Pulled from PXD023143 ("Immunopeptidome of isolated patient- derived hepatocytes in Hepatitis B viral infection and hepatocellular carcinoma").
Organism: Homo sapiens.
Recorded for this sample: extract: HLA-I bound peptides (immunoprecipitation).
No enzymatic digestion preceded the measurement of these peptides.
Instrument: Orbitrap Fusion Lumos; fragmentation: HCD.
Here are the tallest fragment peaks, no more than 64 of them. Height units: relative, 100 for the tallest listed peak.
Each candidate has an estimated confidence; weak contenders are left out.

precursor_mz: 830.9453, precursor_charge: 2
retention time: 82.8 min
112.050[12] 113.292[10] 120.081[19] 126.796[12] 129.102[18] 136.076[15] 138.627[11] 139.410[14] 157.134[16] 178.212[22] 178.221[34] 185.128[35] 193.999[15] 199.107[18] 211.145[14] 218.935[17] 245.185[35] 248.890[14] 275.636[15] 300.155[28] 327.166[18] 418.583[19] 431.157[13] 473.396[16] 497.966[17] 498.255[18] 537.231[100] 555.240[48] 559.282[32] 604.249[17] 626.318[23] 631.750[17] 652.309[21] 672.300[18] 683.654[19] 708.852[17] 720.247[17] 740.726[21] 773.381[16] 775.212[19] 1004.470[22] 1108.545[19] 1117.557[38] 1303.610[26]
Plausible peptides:
  LADPTGAFGKETDLLL: highly likely
Modifications: none
Source protein: Peroxiredoxin-5, mitochondrial (PRDX5, P30044)
Location: 150-165
Measured neutral mass: 1659.876 Da
What each peak is: 120.081 -> F immonium, 157.134 -> a2, 185.128 -> b2, 245.185 -> y2, 300.155 -> b3, 327.166 -> int(PTGA), 498.255 -> b5, 626.318 -> b7, 652.309 -> b13²⁺, 708.852 -> b14²⁺, 773.381 -> b8, 1303.610 -> b13